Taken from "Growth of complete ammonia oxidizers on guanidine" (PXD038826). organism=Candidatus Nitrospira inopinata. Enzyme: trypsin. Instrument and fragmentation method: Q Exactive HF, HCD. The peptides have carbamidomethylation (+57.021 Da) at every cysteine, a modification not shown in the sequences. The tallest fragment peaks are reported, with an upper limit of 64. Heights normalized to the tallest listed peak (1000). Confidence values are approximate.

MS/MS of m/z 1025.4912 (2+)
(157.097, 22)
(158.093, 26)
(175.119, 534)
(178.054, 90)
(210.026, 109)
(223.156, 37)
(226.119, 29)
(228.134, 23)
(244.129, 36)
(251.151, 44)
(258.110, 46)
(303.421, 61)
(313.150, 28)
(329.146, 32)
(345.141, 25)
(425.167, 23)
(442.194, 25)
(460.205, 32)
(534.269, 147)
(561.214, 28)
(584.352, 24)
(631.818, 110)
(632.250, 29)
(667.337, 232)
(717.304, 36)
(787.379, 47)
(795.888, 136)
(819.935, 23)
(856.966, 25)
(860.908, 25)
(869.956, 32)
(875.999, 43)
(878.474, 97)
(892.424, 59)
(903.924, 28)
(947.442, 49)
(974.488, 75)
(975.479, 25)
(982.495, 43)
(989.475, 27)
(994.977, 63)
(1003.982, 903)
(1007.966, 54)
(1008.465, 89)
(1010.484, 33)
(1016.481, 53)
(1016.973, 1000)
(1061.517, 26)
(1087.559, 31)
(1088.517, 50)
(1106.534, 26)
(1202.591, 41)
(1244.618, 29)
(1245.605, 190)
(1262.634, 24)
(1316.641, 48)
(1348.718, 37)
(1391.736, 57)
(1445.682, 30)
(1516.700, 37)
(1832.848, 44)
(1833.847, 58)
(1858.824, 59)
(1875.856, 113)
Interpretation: [Carbamyl]-LSSEQEAPSSPFGRPFDR
Certainty: tentative
Neutral mass: 2048.968 Da
Identified fragments:
(157.097, 22) b1
(158.093, 26) y1-NH3
(175.119, 534) y1
(178.054, 90) ?
(210.026, 109) ?
(223.156, 37) ?
(226.119, 29) b2-H2O
(228.134, 23) ?
(244.129, 36) b2
(251.151, 44) ?
(258.110, 46) int(EQ)
(303.421, 61) ?
(313.150, 28) b3-H2O
(329.146, 32) int(QEA)
(345.141, 25) int(SEQ)
(425.167, 23) ?
(442.194, 25) b4-H2O
(460.205, 32) b4
(534.269, 147) y4
(561.214, 28) ?
(584.352, 24) ?
(631.818, 110) y11²⁺
(632.250, 29) ?
(667.337, 232) y12²⁺
(717.304, 36) b6
(787.379, 47) y14-NH3²⁺
(795.888, 136) y14²⁺
(819.935, 23) ?
(856.966, 25) ?
(860.908, 25) ?
(869.956, 32) ?
(875.999, 43) ?
(878.474, 97) ?
(892.424, 59) ?
(903.924, 28) y16²⁺
(947.442, 49) y17²⁺
(974.488, 75) y8-NH3
(975.479, 25) ?
(982.495, 43) ?
(989.475, 27) ?
(994.977, 63) ?
(1003.982, 903) ?
(1007.966, 54) ?
(1008.465, 89) ?
(1010.484, 33) ?
(1016.481, 53) p-H2O²⁺
(1016.973, 1000) p-NH3²⁺
(1061.517, 26) y9-NH3
(1087.559, 31) ?
(1088.517, 50) ?
(1106.534, 26) ?
(1202.591, 41) ?
(1244.618, 29) y11-H2O
(1245.605, 190) y11-NH3
(1262.634, 24) y11
(1316.641, 48) y12-NH3
(1348.718, 37) ?
(1391.736, 57) ?
(1445.682, 30) y13-NH3
(1516.700, 37) b14
(1832.848, 44) ?
(1833.847, 58) ?
(1858.824, 59) b17-NH3
(1875.856, 113) b17